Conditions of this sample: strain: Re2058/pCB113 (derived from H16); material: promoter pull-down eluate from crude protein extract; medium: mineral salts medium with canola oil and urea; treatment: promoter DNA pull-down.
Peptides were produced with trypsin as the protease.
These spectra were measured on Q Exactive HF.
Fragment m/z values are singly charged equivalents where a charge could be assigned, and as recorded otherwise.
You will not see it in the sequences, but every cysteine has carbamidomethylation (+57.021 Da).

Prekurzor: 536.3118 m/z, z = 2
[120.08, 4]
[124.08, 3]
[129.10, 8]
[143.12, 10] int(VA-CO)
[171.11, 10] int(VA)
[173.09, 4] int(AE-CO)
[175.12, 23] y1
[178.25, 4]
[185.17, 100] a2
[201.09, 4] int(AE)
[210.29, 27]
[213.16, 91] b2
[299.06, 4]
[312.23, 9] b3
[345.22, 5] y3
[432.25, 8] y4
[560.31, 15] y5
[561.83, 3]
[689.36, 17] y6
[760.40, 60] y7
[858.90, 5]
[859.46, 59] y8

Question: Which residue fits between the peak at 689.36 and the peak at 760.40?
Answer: The two peaks differ by 71.04; this matches alanine (A), residue mass 71.04.

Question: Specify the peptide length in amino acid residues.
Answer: 10 residues in total.

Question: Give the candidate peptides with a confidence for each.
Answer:
  VLVAEQSAVR 99%

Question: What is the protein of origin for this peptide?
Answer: LysM peptidoglycan-binding domain-containing protein (E6A55_12175, A0AAE6DGR4), residues 239 to 248; it is shared, with other genes numbering 1.

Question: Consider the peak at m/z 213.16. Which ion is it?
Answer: Peak m/z 213.16 -> b2: the first 2 residues (VL), charge 1+.

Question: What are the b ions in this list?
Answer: b2 and b3.